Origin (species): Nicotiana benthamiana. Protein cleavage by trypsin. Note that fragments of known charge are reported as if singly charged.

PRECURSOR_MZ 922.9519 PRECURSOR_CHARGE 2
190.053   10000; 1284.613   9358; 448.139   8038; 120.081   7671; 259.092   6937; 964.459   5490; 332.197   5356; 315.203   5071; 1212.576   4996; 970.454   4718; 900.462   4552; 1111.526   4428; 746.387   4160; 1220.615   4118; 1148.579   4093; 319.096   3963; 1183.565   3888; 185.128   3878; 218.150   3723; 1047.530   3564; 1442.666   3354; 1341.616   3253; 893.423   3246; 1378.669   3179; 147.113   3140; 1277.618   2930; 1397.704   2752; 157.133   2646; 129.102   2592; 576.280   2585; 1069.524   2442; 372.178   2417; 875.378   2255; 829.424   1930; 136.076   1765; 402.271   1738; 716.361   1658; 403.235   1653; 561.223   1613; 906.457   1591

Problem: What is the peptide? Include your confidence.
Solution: ALFATETFAM(ox)GLNM(ox)PAK
Probability correct: 0.99

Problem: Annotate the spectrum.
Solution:
120.08 → immonium F
129.10 → y1-H2O
147.11 → y1
157.13 → a2
185.13 → b2
218.15 → y2
315.20 → y3
332.20 → b3
403.24 → b4
576.28 → y5
716.36 → b7-H2O
746.39 → y7
829.42 → y8-CH4SO
893.42 → y8
900.46 → y9-CH4SO
964.46 → y9
1047.53 → y10-CH4SO
1111.53 → y10
1148.58 → y11-CH4SO
1212.58 → y11
1277.62 → y12-CH4SO
1341.62 → y12
1378.67 → y13-CH4SO
1442.67 → y13

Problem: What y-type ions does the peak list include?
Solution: y1, y2, y3, y5, y7, y8, y9, y10, y11, y12 and y13.

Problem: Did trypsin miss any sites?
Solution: There are none.

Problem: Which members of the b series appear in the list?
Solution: b2, b3 and b4.